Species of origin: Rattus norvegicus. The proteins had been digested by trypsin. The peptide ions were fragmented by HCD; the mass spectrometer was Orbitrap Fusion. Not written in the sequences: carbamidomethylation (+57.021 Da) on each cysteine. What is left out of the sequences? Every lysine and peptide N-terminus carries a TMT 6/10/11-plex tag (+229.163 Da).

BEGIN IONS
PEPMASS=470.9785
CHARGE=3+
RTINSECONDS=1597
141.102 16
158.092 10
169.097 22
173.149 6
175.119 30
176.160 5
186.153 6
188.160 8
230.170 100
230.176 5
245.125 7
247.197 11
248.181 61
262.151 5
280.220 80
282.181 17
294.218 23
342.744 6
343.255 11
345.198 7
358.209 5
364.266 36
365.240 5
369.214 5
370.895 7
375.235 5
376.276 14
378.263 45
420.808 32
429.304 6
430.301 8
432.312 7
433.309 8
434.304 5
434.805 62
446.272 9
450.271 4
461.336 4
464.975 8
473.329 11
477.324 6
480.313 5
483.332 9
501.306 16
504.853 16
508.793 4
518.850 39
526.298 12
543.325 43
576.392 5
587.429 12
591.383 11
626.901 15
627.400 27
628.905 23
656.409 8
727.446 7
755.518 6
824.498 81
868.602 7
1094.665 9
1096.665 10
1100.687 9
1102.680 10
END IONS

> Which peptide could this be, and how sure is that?
KPALPALSR [secure, 99%]

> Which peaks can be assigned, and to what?
mz,ion
175.119,y1
262.151,y2
375.235,y3
446.272,y4
543.325,y5
656.409,y6
727.446,y7
824.498,y8
587.429,b1
294.218,b1(2+)
342.744,b2(2+)
755.518,b3
378.263,b3(2+)
868.602,b4
434.805,b4(2+)
483.332,b5(2+)
518.850,b6(2+)
158.092,y1-17
245.125,y2-17
358.209,y3-17
526.298,y5-17
464.975,prec-18(3+)
282.181,internal PAL
369.214,internal PALS
450.271,internal PALPA
230.170,cleaved tag

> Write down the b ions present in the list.
b1, b2, b3, b4, b5 and b6.

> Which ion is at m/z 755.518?
The m/z 755.518 peak is b3, meaning the first 3 residues (KPA), charge 1+.